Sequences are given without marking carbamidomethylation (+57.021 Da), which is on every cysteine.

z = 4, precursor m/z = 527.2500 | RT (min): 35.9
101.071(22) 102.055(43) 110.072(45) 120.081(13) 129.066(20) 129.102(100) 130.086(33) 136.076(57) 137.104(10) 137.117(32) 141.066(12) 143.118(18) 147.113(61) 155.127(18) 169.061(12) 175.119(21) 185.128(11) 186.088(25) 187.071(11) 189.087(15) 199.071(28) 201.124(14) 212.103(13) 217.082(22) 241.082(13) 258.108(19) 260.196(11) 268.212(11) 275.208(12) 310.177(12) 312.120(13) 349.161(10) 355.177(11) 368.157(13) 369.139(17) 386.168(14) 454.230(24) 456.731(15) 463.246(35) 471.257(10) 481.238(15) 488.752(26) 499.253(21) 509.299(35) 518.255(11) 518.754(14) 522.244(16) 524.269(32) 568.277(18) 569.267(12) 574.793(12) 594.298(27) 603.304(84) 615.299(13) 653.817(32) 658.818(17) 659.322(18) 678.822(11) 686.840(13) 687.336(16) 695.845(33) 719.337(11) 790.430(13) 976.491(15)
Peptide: QEAGISEGQGTAGEEEEKKK picked at isotope +1 60%; alternatively QEAGISEGQ[Deamidated]GTAGEEEEKKK 30%
Either deamidation, or the instrument picked a heavier isotope.
Protein match: Density-regulated protein (DENR, O43583)
Organism: Homo sapiens
Measured neutral mass: 2104.971 Da (M+1 peak)
Annotation for the first candidate:
  147.11 y_1
  275.21 y_2
  790.43 y_6
  976.49 y_8
  488.75 y_8(2+)
  524.27 y_9(2+)
  574.79 y_10(2+)
  603.30 y_11(2+)
  695.85 y_13(2+)
  258.11 b_2
  386.17 b_4
  499.25 b_5
  129.10 y_1-H2O
  130.09 y_1-NH3
  594.30 y_11-H2O(2+)
  658.82 y_12-NH3(2+)
  686.84 y_13-H2O(2+)
  687.34 y_13-NH3(2+)
  241.08 b_2-NH3
  312.12 b_3-NH3
  368.16 b_4-H2O
  369.14 b_4-NH3
  481.24 b_5-H2O
  568.28 b_6-H2O
  101.07 a_1
  471.26 a_5
  129.07 AG internal
  169.06 EG-H2O internal
  186.09 GQ internal
  187.07 EG internal
  189.09 SE-CO internal
  199.07 SE-H2O internal
  201.12 IS internal
  217.08 SE internal
  102.06 E immonium
  659.32 y_12-NH3(2+) isotope

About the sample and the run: The sample was prepared from Homo sapiens. Recorded for this sample: material: prostate tissue, formalin-fixed paraffin-embedded; method: Super-SILAC spike-in standard, SAX fractionation, Q Exactive; extract: whole cell protein extract, FASP digest. Protein cleavage by trypsin. Dissociation method: HCD.